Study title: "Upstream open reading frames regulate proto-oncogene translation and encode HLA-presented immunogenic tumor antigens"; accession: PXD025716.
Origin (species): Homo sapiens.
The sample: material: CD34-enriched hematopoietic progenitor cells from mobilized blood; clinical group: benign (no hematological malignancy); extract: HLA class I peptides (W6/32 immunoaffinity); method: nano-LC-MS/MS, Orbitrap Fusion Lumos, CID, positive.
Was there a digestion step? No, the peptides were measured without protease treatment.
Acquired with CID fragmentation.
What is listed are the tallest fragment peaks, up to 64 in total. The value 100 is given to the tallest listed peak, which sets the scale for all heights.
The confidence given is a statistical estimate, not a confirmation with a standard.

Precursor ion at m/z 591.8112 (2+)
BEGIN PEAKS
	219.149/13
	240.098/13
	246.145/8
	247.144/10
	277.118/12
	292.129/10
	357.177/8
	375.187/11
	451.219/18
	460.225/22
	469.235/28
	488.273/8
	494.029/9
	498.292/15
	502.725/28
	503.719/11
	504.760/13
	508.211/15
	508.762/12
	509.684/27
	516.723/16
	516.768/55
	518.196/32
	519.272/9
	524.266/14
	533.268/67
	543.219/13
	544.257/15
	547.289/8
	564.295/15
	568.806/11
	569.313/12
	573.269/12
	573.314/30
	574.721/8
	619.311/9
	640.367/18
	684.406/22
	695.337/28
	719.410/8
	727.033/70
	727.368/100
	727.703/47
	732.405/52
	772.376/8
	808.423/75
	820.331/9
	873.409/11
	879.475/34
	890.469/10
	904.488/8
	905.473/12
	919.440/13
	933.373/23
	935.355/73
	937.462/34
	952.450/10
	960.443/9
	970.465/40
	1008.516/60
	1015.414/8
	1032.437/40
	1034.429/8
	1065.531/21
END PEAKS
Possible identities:
1. VLSRFEFEGV (99%)
PTMs: none; Chemical formula: C55H83N13O16; Calculated mass: 1181.6081 Da; Precursor mass error: -0.2 ppm; Explained intensity: 22%; From protein: Inositol 1,4,5-trisphosphate-gated calcium channel ITPR1 (ITPR1, Q14643); Species: Homo sapiens; Observed mass: 1181.608 Da
Annotation:
m/z 451.22: y(4)
m/z 970.47: y(8)
m/z 732.41: b(6)
m/z 879.48: b(7)
m/z 1008.52: b(8)
m/z 504.76: b(8)++
m/z 1065.53: b(9)
m/z 533.27: b(9)++
m/z 952.45: y(8)-H2O
m/z 524.27: b(9)-H2O++